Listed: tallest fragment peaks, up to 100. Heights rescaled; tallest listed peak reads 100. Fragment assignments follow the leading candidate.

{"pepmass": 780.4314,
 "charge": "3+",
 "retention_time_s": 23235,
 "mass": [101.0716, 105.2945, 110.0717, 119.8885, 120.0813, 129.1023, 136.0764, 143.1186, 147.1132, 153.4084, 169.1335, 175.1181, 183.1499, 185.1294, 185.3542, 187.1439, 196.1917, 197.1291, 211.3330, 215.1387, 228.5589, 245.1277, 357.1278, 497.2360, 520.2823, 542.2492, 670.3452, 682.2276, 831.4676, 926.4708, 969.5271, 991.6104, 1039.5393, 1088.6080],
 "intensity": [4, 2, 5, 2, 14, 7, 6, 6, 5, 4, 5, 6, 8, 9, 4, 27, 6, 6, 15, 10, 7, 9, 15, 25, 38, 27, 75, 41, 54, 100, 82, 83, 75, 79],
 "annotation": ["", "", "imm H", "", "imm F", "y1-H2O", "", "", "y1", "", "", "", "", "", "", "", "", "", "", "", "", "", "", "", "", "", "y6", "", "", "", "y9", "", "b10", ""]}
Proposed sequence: TPM(+15.99)PPISSVLLAFSVLGELHSK (confidence 0.60)
Precursor neutral mass: 2338.272 Da

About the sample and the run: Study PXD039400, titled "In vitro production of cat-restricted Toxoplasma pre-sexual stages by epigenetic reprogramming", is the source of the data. Species listed for the study: Homo sapiens and Toxoplasma gondii RH. Sample details: strain: RH AP2XII-1 mAID / AP2XI-2 mAID; material: infected human foreskin fibroblast cells; genotype: AP2XII-1 and AP2XI-2 conditional double knockdown (auxin-inducible degron); treatment: indole-3-acetic acid (AP2 depletion); time: 48 h; medium: DMEM with 10% fetal bovine serum. The protease used was trypsin. Spectrometer: Q Exactive HF.